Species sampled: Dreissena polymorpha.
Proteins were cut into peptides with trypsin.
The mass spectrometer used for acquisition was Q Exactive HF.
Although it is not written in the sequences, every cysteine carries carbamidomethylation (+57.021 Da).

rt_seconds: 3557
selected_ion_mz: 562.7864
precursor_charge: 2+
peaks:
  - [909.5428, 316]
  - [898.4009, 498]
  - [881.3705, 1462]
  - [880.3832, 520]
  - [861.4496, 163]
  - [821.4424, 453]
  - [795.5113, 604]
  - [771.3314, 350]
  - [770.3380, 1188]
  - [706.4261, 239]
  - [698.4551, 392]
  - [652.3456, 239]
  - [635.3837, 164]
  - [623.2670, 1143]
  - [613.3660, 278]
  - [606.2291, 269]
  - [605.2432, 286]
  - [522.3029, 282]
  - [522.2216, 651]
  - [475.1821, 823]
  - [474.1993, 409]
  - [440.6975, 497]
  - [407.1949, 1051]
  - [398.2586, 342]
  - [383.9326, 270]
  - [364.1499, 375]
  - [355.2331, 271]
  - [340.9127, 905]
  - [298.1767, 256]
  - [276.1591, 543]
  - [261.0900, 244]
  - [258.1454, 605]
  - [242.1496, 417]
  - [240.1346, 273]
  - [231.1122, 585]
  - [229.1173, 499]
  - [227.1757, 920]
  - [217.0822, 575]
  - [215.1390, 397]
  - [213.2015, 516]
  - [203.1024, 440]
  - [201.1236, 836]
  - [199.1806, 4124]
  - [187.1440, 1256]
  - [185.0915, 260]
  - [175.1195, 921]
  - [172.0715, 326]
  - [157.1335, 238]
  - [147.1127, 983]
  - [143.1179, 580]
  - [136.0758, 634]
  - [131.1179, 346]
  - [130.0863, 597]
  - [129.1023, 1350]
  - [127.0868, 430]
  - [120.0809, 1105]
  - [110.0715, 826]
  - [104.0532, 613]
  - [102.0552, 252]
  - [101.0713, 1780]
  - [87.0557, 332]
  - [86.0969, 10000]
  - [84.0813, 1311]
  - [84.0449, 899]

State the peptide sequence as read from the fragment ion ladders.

The precursor ion at m/z 562.7864 carries charge 2+, so its neutral mass is 1123.558 Da.

y ions, from the C-terminus, starting at water plus a proton (19.018):
y1 147.1127: +128.0949 = K
y3 407.1949: +260.0822 = tentatively E + M, order unknown
y4 522.2216: +115.0267 = D
y5 623.2670: +101.0454 = T
y6 770.3380: +147.0710 = F
y7 898.4009: +128.0629 = Q
The last y ion falls 226.16 short of MH+, which corresponds to maybe L/I + L/I

The b series is read from the N-terminus and starts from a proton (1.007):
b2 227.1757: +226.1684 = maybe L/I + L/I
b3 355.2331: +128.0574 = Q

What the steps support is [226.1684 Da]QFTD[260.0822 Da]K; they leave the rest open.

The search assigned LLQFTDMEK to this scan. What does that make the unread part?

LL weighs 226.168, for the gap of 226.1684.
ME weighs 260.083, for the gap of 260.0822.
Calculated mass 1123.558 Da; observed 1123.558 Da.

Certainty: very strong, 99%
Fragment ions:
imm(E-18) 84.0449
imm(K-17) 84.0813
imm(L/I) 86.0969
imm(Q) 101.0713
imm(E) 102.0552
imm(M) 104.0532
imm(F) 120.0809
y1-18 129.1023
y1-17 130.0863
y1 147.1127
a2 199.1806
TD internal 217.0822
b2 227.1757
LQ internal 242.1496
y2-18 258.1454
ME internal 261.0900
b3 355.2331
FTD internal 364.1499
y3 407.1949
y7-18^2 440.6975
y4 522.2216
y5 623.2670
y6 770.3380
y7-18 880.3832
y7-17 881.3705
y7 898.4009